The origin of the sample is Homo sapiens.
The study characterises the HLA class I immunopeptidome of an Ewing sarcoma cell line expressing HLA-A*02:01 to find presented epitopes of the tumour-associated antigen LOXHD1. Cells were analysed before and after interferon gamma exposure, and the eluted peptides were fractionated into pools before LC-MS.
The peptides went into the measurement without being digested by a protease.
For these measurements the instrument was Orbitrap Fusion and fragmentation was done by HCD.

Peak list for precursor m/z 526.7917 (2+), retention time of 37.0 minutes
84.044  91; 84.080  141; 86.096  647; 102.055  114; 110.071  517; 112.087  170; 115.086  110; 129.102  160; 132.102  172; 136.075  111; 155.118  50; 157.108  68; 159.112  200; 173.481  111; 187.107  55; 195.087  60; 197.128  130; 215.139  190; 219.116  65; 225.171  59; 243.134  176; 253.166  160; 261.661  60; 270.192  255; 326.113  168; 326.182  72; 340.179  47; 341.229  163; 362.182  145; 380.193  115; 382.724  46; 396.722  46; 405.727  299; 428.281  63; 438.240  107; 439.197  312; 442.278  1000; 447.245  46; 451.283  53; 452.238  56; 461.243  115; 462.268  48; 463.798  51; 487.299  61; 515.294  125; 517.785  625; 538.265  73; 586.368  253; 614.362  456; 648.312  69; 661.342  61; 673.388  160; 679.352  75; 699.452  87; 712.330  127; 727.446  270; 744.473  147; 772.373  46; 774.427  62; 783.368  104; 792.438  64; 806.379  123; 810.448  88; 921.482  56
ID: ELHGKNLEL
Posterior probability: 99%
Other possibilities: none in contention
Modified residues: none
Formula: C46H77N13O15
Monoisotopic mass: 1051.5662 Da
Precursor mass error: +2.5 ppm
Matched intensity: 41%
Bonds covered: 6 of 8
Protein: Transforming acidic coiled-coil-containing protein 3 (TACC3, Q9Y6A5)
Protein positions: 664-672
Precursor neutral mass: 1051.569 Da
Residues whose order the peaks leave open: G4-N6
Matched peaks:
84.044  91 "immonium E-H2O"; 84.080  141 "immonium K-NH3"; 86.096  647 "immonium L/I"; 102.055  114 "a1"; 110.071  517 "immonium H"; 112.087  170 "?"; 115.086  110 "?"; 129.102  160 "?"; 132.102  172 "y1"; 136.075  111 "?"; 155.118  50 "?"; 157.108  68 "?"; 159.112  200 "?"; 173.481  111 "?"; 187.107  55 "?"; 195.087  60 "?"; 197.128  130 "?"; 215.139  190 "a2"; 219.116  65 "?"; 225.171  59 "?"; 243.134  176 "b2"; 253.166  160 "?"; 261.661  60 "?"; 270.192  255 "?"; 326.113  168 "?"; 326.182  72 "?"; 340.179  47 "b6(2+)"; 341.229  163 "?"; 362.182  145 "b3-H2O"; 380.193  115 "b3"; 382.724  46 "?"; 396.722  46 "b7(2+)"; 405.727  299 "y7(2+)"; 428.281  63 "?"; 438.240  107 "?"; 439.197  312 "?"; 442.278  1000 "?"; 447.245  46 "?"; 451.283  53 "?"; 452.238  56 "b8-H2O(2+)"; 461.243  115 "b8(2+)"; 462.268  48 "y8(2+)"; 463.798  51 "?"; 487.299  61 "?"; 515.294  125 "?"; 517.785  625 "parent-H2O(2+)"; 538.265  73 "?"; 586.368  253 "?"; 614.362  456 "?"; 648.312  69 "?"; 661.342  61 "b6-H2O"; 673.388  160 "y6"; 679.352  75 "b6"; 699.452  87 "?"; 712.330  127 "?"; 727.446  270 "?"; 744.473  147 "?"; 772.373  46 "?"; 774.427  62 "b7-H2O"; 783.368  104 "?"; 792.438  64 "b7"; 806.379  123 "?"; 810.448  88 "y7"; 921.482  56 "b8"